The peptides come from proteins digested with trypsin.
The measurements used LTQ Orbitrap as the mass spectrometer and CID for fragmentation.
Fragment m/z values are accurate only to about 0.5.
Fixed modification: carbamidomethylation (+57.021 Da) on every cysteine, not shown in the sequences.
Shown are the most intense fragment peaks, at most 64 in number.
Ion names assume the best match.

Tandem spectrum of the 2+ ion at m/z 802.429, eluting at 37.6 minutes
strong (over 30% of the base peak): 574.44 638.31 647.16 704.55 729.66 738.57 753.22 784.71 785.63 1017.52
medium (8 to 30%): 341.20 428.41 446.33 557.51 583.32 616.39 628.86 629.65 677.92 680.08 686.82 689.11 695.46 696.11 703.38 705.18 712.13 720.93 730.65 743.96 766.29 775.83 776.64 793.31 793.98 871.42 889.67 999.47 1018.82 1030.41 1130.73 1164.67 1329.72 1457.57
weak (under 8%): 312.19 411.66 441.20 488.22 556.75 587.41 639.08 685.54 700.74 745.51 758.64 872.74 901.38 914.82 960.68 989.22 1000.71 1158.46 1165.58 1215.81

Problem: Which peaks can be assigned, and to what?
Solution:
- 446.33: y4
- 574.44: y5 +K
- 703.38: y6 +E
- 889.67: y8 +SV
- 960.68: y9 +A
- 1017.52: y10 +G
- 1164.67: y11 +F
- 647.16: y12++ +Q
- 704.55: y13++ +D
- 753.22: y14++ +P
- 312.19: b3 +VPD
- 587.41: b5 +QF
- 901.38: b9
- 1030.41: b10 +E
- 1158.46: b11 +K
- 1215.81: b12 +G
- 1329.72: b13 +N
- 1457.57: b14 +K
- 729.66: b14++
- 428.41: y4-H2O
- 557.51: y5-NH3
- 685.54: y6-H2O
- 616.39: a6
- 793.31: precursor-H2O++
- 1165.58: y11 iso1

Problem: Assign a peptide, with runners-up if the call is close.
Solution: VPDQFGASVEKGNKK
ID confidence: near certain, 99%